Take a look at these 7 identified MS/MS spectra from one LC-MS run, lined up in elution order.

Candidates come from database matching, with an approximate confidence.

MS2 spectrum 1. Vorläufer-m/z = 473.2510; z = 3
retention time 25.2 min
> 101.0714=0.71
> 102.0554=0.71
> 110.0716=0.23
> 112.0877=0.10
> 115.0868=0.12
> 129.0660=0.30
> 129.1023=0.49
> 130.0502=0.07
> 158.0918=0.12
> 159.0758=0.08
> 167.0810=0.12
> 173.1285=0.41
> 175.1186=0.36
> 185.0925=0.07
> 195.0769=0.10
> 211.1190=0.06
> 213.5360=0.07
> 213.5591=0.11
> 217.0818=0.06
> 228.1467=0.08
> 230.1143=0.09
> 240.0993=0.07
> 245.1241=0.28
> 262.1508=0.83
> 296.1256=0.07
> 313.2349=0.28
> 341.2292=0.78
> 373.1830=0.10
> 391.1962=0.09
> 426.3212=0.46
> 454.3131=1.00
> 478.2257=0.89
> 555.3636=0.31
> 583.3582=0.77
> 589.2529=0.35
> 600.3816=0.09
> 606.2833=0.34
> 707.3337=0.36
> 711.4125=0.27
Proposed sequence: RALLEQTQSESR
Est. probability: 99%
Chemical formula: C57H100N20O22
Calculated mass: 1416.7321 Da
Share of listed intensity explained: 80%
Fragment matches:
mz,ion
454.3131,b4
478.2257,y4
262.1508,y2
341.2292,b3
583.3582,b5
101.0714,imm. Q
102.0554,imm. E
426.3212,a4
175.1186,y1
707.3337,y6
589.2529,y5-NH3
606.2833,y5
555.3636,a5
313.2349,a3
245.1241,y2-NH3
711.4125,b6
158.0918,y1-NH3
373.1830,y3-H2O
112.0877,imm. R-NH3
230.1143,internal QT
391.1962,y3
228.1467,b2
211.1190,b2-NH3
217.0818,internal SE

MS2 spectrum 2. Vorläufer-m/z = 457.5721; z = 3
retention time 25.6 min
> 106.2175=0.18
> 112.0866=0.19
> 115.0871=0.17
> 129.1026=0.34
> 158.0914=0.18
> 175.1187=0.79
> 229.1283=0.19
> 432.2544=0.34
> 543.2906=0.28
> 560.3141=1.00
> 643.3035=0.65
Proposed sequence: IGKDDNPAQSVAR
Est. probability: 90%
Chemical formula: C56H95N19O21
Calculated mass: 1369.6950 Da
Share of listed intensity explained: 84%
Fragment matches:
mz,ion
560.3141,y5
175.1187,y1
643.3035,b6
432.2544,y4
543.2906,y5-NH3
112.0866,imm. R-NH3
229.1283,y2-NH3
158.0914,y1-NH3

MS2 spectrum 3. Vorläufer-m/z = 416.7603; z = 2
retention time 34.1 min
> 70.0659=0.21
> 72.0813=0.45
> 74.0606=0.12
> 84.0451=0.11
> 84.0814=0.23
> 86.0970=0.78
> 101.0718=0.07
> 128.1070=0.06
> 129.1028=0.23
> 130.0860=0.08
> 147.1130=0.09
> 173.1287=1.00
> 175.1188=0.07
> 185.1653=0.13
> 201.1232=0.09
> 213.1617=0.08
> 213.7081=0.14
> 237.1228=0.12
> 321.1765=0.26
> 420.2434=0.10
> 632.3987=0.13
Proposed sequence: TVLVVSSK
Est. probability: 99%
Chemical formula: C37H69N9O12
Calculated mass: 831.5066 Da
Share of listed intensity explained: 83%
Fragment matches:
mz,ion
173.1287,a2
86.0970,imm. L/I
72.0813,imm. V
321.1765,y3
129.1028,y1-H2O
84.0814,imm. K-NH3
632.3987,y6
185.1653,internal VL-CO
74.0606,a1
420.2434,y4
147.1130,y1
201.1232,b2
213.1617,internal VL
130.0860,y1-NH3

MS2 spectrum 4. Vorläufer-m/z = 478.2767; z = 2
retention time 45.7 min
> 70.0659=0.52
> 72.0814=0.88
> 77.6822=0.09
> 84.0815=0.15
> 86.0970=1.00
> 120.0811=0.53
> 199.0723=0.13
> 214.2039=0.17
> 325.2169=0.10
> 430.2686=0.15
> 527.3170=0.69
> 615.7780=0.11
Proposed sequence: ESVLPPSVK
Est. probability: 90%
Chemical formula: C43H74N10O14
Calculated mass: 954.5386 Da
Share of listed intensity explained: 78%
Fragment matches:
mz,ion
86.0970,imm. L/I
72.0814,imm. V
527.3170,y5
70.0659,imm. P
430.2686,y4
84.0815,imm. K-NH3
199.0723,b2-H2O

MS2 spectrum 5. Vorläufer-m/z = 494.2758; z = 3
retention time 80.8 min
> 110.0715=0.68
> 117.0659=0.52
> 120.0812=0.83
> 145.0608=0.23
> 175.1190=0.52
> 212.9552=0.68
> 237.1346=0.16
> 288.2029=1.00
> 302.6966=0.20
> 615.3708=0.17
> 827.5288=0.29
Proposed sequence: SGGTDVHLVLVDLR
Est. probability: 90%
Chemical formula: C64H109N19O21
Calculated mass: 1479.8045 Da
Share of listed intensity explained: 64%
Fragment matches:
mz,ion
288.2029,y2
110.0715,imm. H
175.1190,y1
117.0659,a2
827.5288,y7
145.0608,b2
237.1346,internal VH

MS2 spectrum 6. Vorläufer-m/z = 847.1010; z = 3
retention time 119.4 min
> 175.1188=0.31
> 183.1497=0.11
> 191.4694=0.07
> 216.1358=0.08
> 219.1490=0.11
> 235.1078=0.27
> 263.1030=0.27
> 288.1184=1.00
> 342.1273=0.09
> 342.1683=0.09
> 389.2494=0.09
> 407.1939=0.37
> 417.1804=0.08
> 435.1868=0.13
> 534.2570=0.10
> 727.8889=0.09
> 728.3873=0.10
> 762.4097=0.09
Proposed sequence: TADFVPLPEDPAGPVRDMIETLR
Est. probability: 90%
Chemical formula: C112H179N29O36S
Calculated mass: 2538.2788 Da
Share of listed intensity explained: 86%
Fragment matches:
mz,ion
288.1184,b3
407.1939,a4
175.1188,y1
263.1030,internal DF
235.1078,internal DF-CO
435.1868,b4
534.2570,b5
728.3873,y13^2+ M+1
342.1273,internal PED
389.2494,y3
727.8889,y13^2+
762.4097,y6
417.1804,b4-H2O

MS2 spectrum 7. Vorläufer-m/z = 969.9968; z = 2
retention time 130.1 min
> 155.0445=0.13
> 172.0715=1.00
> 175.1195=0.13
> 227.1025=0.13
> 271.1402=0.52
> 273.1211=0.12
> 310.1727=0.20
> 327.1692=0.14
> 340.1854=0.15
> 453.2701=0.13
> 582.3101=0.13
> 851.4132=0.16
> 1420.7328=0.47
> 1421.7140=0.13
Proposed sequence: GNVFTPELIETWIEYK
Est. probability: 90%
Chemical formula: C92H135N19O27
Calculated mass: 1937.9775 Da
Share of listed intensity explained: 81%
Fragment matches:
mz,ion
172.0715,b2
271.1402,b3
1420.7328,y11
310.1727,y2
340.1854,internal PEL
155.0445,b2-NH3
453.2701,internal PELI
227.1025,internal PE
582.3101,internal PELIE

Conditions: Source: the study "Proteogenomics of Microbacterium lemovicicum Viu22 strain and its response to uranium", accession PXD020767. The sample derives from Microbacterium sp. LEw-1055. Conditions of this sample: strain: Viu22. Proteins were cut into peptides with trypsin. Analysis was carried out on Q Exactive HF.